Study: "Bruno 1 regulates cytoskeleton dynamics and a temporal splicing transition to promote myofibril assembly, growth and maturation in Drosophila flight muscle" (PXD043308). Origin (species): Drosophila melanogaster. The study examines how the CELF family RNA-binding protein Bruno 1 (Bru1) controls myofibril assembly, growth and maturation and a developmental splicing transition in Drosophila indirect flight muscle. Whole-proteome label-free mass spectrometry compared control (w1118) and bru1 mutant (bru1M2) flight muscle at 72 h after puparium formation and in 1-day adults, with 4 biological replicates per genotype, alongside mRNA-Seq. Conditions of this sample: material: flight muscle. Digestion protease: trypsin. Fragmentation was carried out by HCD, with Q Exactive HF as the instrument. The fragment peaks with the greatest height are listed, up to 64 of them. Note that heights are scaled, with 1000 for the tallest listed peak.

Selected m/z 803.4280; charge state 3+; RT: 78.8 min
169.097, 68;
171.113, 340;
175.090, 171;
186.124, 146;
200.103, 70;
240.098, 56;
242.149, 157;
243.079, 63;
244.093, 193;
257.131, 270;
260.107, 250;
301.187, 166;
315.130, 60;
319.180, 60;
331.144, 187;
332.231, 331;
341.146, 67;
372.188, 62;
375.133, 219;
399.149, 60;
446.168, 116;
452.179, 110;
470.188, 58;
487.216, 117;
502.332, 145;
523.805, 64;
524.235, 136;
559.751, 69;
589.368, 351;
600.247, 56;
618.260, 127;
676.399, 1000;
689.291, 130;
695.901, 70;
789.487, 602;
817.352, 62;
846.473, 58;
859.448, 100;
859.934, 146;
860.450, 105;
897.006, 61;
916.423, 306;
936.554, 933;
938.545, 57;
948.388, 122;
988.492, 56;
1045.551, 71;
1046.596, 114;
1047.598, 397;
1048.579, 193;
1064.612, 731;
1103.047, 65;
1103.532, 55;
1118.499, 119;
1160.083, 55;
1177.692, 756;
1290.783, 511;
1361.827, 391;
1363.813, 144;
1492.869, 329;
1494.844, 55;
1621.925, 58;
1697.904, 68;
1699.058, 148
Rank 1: VAMQDATAQMALLQFISSGLK(cam)K
Est. probability: 0.50
Could also be: VAMQDATAQMALLQFISSGLKK(cam) (confidence 0.25)
Too few site-determining ions to place the modification firmly.
Fragment assignments (top candidate): 332.231 is y2 +K(cam)K | 502.332 is y4 +GL | 589.368 is y5 +S | 676.399 is y6 +S | 789.487 is y7 +I | 936.554 is y8 +F | 1064.612 is y9 +Q | 1177.692 is y10 +L | 1290.783 is y11 +L | 1361.827 is y12 +A | 1492.869 is y13 +M | 846.473 is y15^2+ +AQ | 897.006 is y16^2+ +T | 171.113 is b2 +VA | 916.423 is b9 | 1118.499 is b11 +MA | 1046.596 is y9-H2O | 1047.598 is y9-NH3 | 523.805 is y9-H2O^2+ | 1045.551 is y19-NH3^2+ | 200.103 is internal AQ | 242.149 is internal LQ | 244.093 is internal QD | 260.107 is internal MQ | 315.130 is internal QDA | 331.144 is internal AMQ | 372.188 is internal ATAQ | 375.133 is internal MQD